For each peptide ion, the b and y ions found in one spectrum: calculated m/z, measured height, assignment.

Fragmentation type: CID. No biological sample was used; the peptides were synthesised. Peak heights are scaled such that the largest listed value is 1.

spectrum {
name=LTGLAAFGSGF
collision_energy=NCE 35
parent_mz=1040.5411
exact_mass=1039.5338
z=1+
         ProductMz  RelativeIntensity         annotation
========================================================
           310.140               0.01                 y3
           367.161               0.03                 y4
           385.245               0.02                 b4
           456.282               0.03                 b5
           514.230               0.42                 y5
           527.319               0.19                 b6
           585.267               0.49                 y6
           656.304               1.00                 y7
           674.387               0.51                 b7
           731.409               0.24                 b8
           769.388               0.08                 y8
           818.441               0.36                 b9
           826.409               0.31                 y9
           875.462               0.41                b10
           927.457               0.10                y10
}

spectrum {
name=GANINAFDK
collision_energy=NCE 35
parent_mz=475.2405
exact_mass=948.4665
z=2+
         ProductMz  RelativeIntensity         annotation
========================================================
           147.113               0.04                 y1
           243.109               0.19                 b3
           262.140               0.16                 y2
           354.190               0.02               y6++
           356.193               0.28                 b4
           409.208               0.26                 y3
           411.211               0.86               y7++
           446.730               0.10               y8++
           480.245               0.11                 y4
           541.273               0.08                 b6
           594.288               1.00                 y5
           688.341               0.07                 b7
           707.372               0.33                 y6
           803.368               0.08                 b8
           821.415               0.40                 y7
}

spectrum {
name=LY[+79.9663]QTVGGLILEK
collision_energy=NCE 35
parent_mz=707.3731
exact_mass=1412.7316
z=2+
         ProductMz  RelativeIntensity         annotation
========================================================
           276.155               0.04                 y2
           357.121               0.16                 b2
           389.239               0.13                 y3
           485.180               0.16                 b3
           502.324               0.12                 y4
           586.227               0.12                 b4
           615.408               0.04                 y5
           650.831               0.01              y11++
           672.429               0.15                 y6
           685.296               0.24                 b5
           729.451               1.00                 y7
           742.317               0.04                 b6
           799.339               0.02                 b7
           828.519               0.17                 y8
           912.423               0.08                 b8
           929.567               0.24                 y9
          1025.507               0.12                 b9
          1057.625               0.20                y10
          1138.591               0.06                b10
          1267.633               0.07                b11
}

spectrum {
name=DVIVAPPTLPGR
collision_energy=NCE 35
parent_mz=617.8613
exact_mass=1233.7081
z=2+
         ProductMz  RelativeIntensity         annotation
========================================================
           328.187               0.19                 b3
           329.193               0.09                 y3
           404.737               0.02               y8++
           427.255               0.27                 b4
           442.277               0.01                 y4
           454.272               0.02               y9++
           498.292               0.66                 b5
           510.814               0.15              y10++
           560.348               0.01              y11++
           595.345               0.02                 b6
           640.378               0.03                 y6
           737.430               1.00                 y7
           808.468               0.46                 y8
           906.529               0.07                 b9
           907.536               0.22                 y9
}

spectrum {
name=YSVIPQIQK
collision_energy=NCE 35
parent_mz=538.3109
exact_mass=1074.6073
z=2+
         ProductMz  RelativeIntensity         annotation
========================================================
           251.103               0.07                 b2
           307.187               0.01               y5++
           350.171               0.14                 b3
           388.255               0.02                 y3
           413.263               0.03               y7++
           456.779               0.01               y8++
           463.255               0.33                 b4
           516.314               0.04                 y4
           613.367               1.00                 y5
           688.366               0.01                 b6
           726.451               0.25                 y6
           801.451               0.02                 b7
           825.519               0.21                 y7
           912.551               0.03                 y8
           929.509               0.04                 b8
}

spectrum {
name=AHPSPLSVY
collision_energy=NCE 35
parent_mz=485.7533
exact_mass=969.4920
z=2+
         ProductMz  RelativeIntensity         annotation
========================================================
           182.081               0.43                 y1
           209.103               0.02                 b2
           281.150               0.13                 y2
           345.682               0.01               b7++
           368.182               0.05                 y3
           393.188               0.02                 b4
           395.216               0.34               b8++
           578.318               0.02                 y5
           603.325               0.10                 b6
           690.357               0.22                 b7
           762.403               0.02                 y7
           789.425               1.00                 b8
}

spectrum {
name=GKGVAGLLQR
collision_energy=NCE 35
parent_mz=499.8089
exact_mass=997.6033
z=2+
         ProductMz  RelativeIntensity         annotation
========================================================
           175.119               0.04                 y1
           186.124               0.19                 b2
           243.145               0.02                 b3
           303.178               0.06                 y2
           342.214               0.17                 b4
           378.740               0.04               y7++
           413.251               0.17                 b5
           416.262               0.12                 y3
           470.272               0.03                 b6
           471.298               0.10               y9++
           529.346               0.06                 y4
           583.356               0.07                 b7
           586.367               0.51                 y5
           657.404               0.98                 y6
           696.440               0.07                 b8
           756.473               0.17                 y7
           813.494               1.00                 y8
           824.499               0.05                 b9
}

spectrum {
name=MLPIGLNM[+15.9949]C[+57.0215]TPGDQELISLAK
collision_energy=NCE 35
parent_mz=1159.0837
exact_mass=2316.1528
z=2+
         ProductMz  RelativeIntensity         annotation
========================================================
           418.266               0.04                 y4
           512.290               0.02                 b5
           531.350               0.02                 y5
           625.374               0.03                 b6
           644.434               0.01                 y6
           773.477               0.02                 y7
           846.900               0.01              y15++
           886.453               0.02                 b8
           901.535               0.04                 y8
           903.442               0.03              y16++
           931.953               0.04              y17++
          1016.562               0.02                 y9
          1037.021               1.00              y19++
          1046.483               0.05                 b9
          1073.584               0.05                y10
          1093.563               0.04              y20++
          1147.531               0.05                b10
          1170.636               0.19                y11
          1244.584               0.02                b11
          1271.684               0.06                y12
          1416.632               0.02                b13
          1431.715               0.05                y13
          1544.691               0.01                b14
          1578.750               0.05                y14
          1673.733               0.02                b15
          1692.793               0.06                y15
          1786.817               0.01                b16
          1862.899               0.07                y17
          1899.901               0.03                b17
}

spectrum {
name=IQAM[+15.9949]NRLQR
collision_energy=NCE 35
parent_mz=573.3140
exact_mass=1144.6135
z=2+
         ProductMz  RelativeIntensity         annotation
========================================================
           175.119               0.42                 y1
           242.150               0.44                 b2
           286.685               0.08               y4++
           303.178               0.21                 y2
           313.187               0.14                 b3
           343.706               0.09               y5++
           365.687               0.04               b6++
           416.262               0.35                 y3
           417.224               0.21               y6++
           422.229               0.01               b7++
           452.743               0.13               y7++
           460.222               0.15                 b4
           486.258               0.14               b8++
           516.772               0.35               y8++
           574.265               0.03                 b5
           686.406               0.06                 y5
           730.366               0.23                 b6
           833.441               0.03                 y6
           843.451               0.15                 b7
           904.478               0.08                 y7
           971.509               1.00                 b8
}

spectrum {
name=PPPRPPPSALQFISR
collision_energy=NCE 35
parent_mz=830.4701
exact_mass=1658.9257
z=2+
         ProductMz  RelativeIntensity         annotation
========================================================
           448.267               0.16                 b4
           449.251               0.03               b9++
           505.793               0.01              b10++
           509.788               0.01               y9++
           522.303               0.03                 y4
           558.314               0.04              y10++
           569.822               0.07              b11++
           606.840               0.09              y11++
           643.356               0.08              b12++
           650.362               0.01                 y5
           684.891               0.04              y12++
           699.898               0.05              b13++
           733.417               0.23              y13++
           743.414               0.02              b14++
           763.446               0.01                 y6
           781.944               0.25              y14++
           897.494               0.02                 b9
          1010.578               0.03                b10
          1018.568               0.05                 y9
          1115.621               0.06                y10
          1138.637               0.04                b11
          1212.674               1.00                y11
          1285.705               0.02                b12
          1398.789               0.02                b13
          1485.821               0.03                b14
}

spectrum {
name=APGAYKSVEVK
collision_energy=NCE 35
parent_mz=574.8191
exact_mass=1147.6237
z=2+
         ProductMz  RelativeIntensity         annotation
========================================================
           169.097               0.01                 b2
           226.119               0.08                 b3
           246.181               0.39                 y2
           297.156               0.06                 b4
           375.224               0.02                 y3
           426.745               0.02               y7++
           452.232               0.02               b9++
           460.219               0.11                 b5
           462.263               0.05               y8++
           474.292               0.03                 y4
           490.774               0.36               y9++
           501.766               0.05              b10++
           539.301               1.00              y10++
           561.324               0.14                 y5
           588.314               0.04                 b6
           675.346               0.02                 b7
           689.419               0.15                 y6
           774.414               0.05                 b8
           852.483               0.24                 y7
           903.457               0.63                 b9
           923.520               0.06                 y8
           980.541               0.18                 y9
          1002.525               0.23                b10
          1077.594               0.01                y10
}